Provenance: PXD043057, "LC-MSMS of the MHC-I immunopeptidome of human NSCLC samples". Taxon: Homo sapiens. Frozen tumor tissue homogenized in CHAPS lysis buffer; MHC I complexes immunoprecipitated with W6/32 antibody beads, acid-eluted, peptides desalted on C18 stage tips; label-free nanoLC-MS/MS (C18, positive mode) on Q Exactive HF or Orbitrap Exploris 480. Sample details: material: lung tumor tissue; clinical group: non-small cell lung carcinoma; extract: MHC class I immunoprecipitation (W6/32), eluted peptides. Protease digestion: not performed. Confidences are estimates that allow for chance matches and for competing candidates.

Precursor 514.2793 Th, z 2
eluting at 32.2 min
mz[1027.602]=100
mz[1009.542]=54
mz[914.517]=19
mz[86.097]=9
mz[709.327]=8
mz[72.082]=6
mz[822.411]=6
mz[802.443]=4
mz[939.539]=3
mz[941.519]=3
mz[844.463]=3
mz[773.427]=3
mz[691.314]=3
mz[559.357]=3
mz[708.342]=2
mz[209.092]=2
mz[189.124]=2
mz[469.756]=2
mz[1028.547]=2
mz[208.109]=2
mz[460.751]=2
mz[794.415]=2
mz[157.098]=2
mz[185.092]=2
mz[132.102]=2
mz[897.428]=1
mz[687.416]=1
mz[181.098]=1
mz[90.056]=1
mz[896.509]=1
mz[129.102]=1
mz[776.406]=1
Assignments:
| m/z | ion |
|---|---|
| 72.082 | V immonium |
| 86.097 | L/I immonium |
| 90.056 | y1 |
| 189.124 | y2 |
| 208.109 | b2-H2O |
| 209.092 | b2-NH3 |
| 460.751 | b8-H2O²⁺ |
| 469.756 | b8²⁺ |
| 559.357 | y5 |
| 687.416 | y6 |
| 708.342 | b6-H2O |
| 709.327 | b6-NH3 |
| 802.443 | y7 |
| 822.411 | b7-NH3 |
Best hit: QPDQTRIVA
P(correct): 99%
Other contenders: n/a
Mods: none; Bonds covered: 5 of 8; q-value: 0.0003; Protein match: rRNA 2'-O-methyltransferase fibrillarin (FBL, P22087); Protein positions: 239-247; Species: Homo sapiens; Measured neutral mass: 1026.544 Da